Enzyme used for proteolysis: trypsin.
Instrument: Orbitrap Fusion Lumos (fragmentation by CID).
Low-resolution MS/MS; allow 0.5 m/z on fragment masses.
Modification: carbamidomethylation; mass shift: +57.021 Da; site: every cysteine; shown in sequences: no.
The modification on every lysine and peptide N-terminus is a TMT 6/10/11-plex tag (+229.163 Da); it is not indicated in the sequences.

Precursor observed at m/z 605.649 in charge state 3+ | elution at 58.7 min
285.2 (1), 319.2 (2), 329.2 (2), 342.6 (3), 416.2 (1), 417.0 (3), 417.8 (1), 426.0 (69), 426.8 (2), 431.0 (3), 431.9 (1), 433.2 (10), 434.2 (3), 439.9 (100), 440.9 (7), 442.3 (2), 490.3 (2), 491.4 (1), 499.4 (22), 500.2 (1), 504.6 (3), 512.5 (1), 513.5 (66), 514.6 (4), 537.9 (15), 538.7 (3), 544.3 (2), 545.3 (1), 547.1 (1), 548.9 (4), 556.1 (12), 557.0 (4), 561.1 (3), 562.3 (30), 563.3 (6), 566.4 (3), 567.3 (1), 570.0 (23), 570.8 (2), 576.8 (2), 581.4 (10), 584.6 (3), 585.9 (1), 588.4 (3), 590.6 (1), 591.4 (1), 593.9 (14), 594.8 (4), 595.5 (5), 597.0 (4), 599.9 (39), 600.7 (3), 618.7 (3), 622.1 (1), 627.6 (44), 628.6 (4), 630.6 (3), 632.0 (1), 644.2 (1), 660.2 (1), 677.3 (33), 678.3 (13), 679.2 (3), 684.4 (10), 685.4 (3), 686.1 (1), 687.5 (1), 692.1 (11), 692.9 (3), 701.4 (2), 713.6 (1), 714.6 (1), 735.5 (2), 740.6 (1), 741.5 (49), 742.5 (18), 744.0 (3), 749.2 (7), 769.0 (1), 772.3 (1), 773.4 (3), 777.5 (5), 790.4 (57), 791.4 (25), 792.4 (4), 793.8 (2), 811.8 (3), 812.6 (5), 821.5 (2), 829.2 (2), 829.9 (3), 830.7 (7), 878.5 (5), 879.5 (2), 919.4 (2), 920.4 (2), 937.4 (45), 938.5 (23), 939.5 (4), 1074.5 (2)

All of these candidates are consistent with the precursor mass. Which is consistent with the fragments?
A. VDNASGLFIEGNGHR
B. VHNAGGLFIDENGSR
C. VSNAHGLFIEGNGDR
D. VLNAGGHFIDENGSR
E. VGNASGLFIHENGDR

D. Matches among the b and y ions: 5 for A, 17 for B, 5 for C, 26 for D and 5 for E.

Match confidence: 99%
Ion assignments: 319.2 [y3], 433.2 [y4], 562.3 [y5], 677.3 [y6], 790.4 [y7], 937.4 [y8], 537.9 [y9²⁺], 566.4 [y10²⁺], 744.0 [y14²⁺], 684.4 [b5], 741.5 [b6], 878.5 [b7], 439.9 [b7²⁺], 513.5 [b8²⁺], 570.0 [b9²⁺], 627.6 [b10²⁺], 692.1 [b11²⁺], 777.5 [b13²⁺], 773.4 [y7-NH3], 599.9 [p-H2O³⁺], 434.2 [y4 isotope], 563.3 [y5 isotope], 678.3 [y6 isotope], 685.4 [b5 isotope], 742.5 [b6 isotope], 791.4 [y7 isotope], 879.5 [b7 isotope], 938.5 [y8 isotope]